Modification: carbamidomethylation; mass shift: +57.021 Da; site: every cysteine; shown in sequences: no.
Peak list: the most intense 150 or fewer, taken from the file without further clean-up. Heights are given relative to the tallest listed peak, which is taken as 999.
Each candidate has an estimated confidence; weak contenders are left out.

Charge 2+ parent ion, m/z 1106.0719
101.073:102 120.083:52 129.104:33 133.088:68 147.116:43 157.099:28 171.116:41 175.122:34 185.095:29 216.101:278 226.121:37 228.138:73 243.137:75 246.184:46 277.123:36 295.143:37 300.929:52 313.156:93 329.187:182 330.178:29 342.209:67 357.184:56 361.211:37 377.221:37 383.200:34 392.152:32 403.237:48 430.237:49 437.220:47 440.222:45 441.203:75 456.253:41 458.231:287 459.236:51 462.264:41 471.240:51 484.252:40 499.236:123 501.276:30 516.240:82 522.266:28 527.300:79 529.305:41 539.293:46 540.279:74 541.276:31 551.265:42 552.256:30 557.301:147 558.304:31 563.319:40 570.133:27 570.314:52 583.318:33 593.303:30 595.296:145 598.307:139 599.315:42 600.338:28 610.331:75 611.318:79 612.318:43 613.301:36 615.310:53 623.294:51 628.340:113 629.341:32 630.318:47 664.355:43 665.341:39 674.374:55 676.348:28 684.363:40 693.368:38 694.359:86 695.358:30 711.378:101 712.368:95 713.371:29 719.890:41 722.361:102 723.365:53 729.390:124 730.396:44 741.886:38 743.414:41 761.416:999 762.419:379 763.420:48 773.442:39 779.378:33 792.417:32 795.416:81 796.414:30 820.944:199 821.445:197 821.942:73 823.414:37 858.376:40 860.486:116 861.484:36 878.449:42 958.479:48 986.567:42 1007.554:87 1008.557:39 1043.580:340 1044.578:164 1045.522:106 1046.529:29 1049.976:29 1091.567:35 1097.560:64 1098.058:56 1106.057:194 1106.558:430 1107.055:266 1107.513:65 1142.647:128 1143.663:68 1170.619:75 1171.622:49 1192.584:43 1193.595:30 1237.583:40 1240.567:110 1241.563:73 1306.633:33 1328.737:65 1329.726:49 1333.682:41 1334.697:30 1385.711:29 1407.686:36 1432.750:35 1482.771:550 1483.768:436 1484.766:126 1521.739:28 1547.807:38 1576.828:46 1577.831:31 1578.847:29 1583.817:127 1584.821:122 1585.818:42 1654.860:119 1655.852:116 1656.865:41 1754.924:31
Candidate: TNLEVATPSQYFVPTTTDVK
How sure: 90%
PTMs: none
Chemical formula: C99H155N23O34
Monoisotopic mass: 2210.1107 Da
Cleavages seen: 16 of 19
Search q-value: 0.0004
Organism: Brochothrix thermosphacta
Precursor neutral mass: 2210.129 Da
Peak identities: 761.416 is y7; 1482.771 is y13; 1483.768 is y13 isotope; 762.419 is y7 isotope; 458.231 is b4; 216.101 is b2; 329.187 is b3; 557.301 is b5; 1583.817 is y14; 1484.766 is y13 2nd isotope; 729.390 is b7; 1584.821 is y14 isotope; 1654.860 is y15; 860.486 is y8; 1655.852 is y15 isotope; 628.340 is b6; 722.361 is int(PSQYFV); 101.073 is imm. Q; 711.378 is b7-18; 712.368 is b7-17; 313.156 is int(PSQ); 1007.554 is y9; 516.240 is int(PTTTD); 611.318 is b6-17; 1170.619 is y10; 610.331 is b6-18; 243.137 is int(LE); 441.203 is b4-17; 540.279 is b5-17; 228.138 is int(NL); 342.209 is int(LEV); 1097.560 is precursor-17^2; 1098.058 is precursor-17^2 isotope; 357.184 is int(NLE); 615.310 is int(PTTTDV); 723.365 is int(PSQYFV) isotope; 120.083 is imm. F; 623.294 is int(PSQYF); 459.236 is b4 isotope; 430.237 is a4; 1171.622 is y10 isotope; 763.420 is y7 2nd isotope; 246.184 is y2; 539.293 is b5-18; 440.222 is b4-18; 730.396 is b7 isotope; 664.355 is y6; 612.318 is b6-17 isotope; 147.116 is y1; 1585.818 is y14 2nd isotope; 529.305 is a5; 462.264 is y4; 1656.865 is y15 2nd isotope; 171.116 is int(VA); 456.253 is int(NLEV); 684.363 is y12-18^2; 1008.557 is y9 isotope; 741.886 is y13^2; 1547.807 is b14; 693.368 is y12^2; 295.143 is int(PSQ-18); 361.211 is y3; 861.484 is y8 isotope; 129.104 is y1-18; 792.417 is y14^2; 629.341 is b6 isotope; 558.304 is b5 isotope; 1385.711 is y12; 185.095 is int(PS); 713.371 is b7-17 isotope; 157.099 is int(PS-28)

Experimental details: Conditions of this sample: material: bacterial cells; medium: meat simulation medium; time: exponential growth phase. Proteolysis was carried out with trypsin. Tandem mass spectra were obtained on Q Exactive HF-X by means of HCD fragmentation.